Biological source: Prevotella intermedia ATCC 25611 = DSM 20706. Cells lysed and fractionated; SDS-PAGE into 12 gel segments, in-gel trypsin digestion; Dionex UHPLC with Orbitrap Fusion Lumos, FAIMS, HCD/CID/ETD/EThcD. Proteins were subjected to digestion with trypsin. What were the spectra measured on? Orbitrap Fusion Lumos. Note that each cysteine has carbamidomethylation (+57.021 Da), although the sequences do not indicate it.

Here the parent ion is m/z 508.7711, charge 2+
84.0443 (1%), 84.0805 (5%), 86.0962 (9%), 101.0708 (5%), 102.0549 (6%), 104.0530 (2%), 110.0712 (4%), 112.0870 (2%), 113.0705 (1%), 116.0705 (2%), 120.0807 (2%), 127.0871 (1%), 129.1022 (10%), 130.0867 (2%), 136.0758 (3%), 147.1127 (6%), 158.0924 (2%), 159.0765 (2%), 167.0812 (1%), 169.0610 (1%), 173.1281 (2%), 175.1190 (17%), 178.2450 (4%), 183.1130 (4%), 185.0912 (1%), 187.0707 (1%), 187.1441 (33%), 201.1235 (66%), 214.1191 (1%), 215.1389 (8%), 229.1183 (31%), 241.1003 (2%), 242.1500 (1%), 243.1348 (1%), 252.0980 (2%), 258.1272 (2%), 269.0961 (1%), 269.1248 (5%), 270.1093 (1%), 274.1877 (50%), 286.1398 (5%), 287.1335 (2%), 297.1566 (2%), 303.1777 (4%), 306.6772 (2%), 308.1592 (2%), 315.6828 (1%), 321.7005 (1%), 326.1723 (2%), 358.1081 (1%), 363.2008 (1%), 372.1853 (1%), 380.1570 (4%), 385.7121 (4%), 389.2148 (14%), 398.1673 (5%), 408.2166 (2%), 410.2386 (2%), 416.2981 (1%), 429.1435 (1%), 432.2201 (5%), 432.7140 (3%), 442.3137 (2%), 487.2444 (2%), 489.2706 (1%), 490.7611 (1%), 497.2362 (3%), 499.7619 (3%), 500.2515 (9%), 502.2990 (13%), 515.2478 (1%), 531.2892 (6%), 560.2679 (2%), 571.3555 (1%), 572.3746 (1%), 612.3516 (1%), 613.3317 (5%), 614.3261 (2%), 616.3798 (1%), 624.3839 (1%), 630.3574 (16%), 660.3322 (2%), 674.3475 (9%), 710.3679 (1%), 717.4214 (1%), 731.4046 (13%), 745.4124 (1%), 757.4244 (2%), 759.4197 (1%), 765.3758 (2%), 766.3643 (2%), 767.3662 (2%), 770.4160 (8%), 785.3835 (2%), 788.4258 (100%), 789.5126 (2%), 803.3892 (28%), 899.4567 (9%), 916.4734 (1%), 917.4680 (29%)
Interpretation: VEGTQIDVR
ID confidence: 99%
PTMs: none | Molecular formula: C42H73N13O16 | Monoisotopic mass: 1015.5298 Da | Error: -2.1 ppm | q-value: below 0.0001 | Observed mass: 1015.528 Da | Stretches of unproven order: none
Labelled peaks: 788.4258 y7, 201.1235 a2, 274.1877 y2, 229.1183 b2, 917.4680 y8, 175.1190 y1, 630.3574 y5, 389.2148 y3, 731.4046 y6, 502.2990 y4, 86.0962 L/I immonium, 899.4567 y8-H2O, 770.4160 y7-H2O, 102.0549 E immonium, 286.1398 b3, 101.0708 Q immonium, 613.3317 y5-NH3, 269.1248 internal-GTQ-H2O, 385.7121 y7-H2O^2, 499.7619 precursor-H2O^2, 497.2362 b5-H2O, 159.0765 internal-GT, 287.1335 internal-GTQ, 306.6772 y5-H2O^2, 112.0870 R-NH3 immonium, 158.0924 y1-NH3, 242.1500 internal-QI, 84.0443 E-H2O immonium, 612.3516 y5-H2O, 169.0610 internal-EG-H2O, 372.1853 y3-NH3, 187.0707 internal-EG, 315.6828 y5^2, 515.2478 b5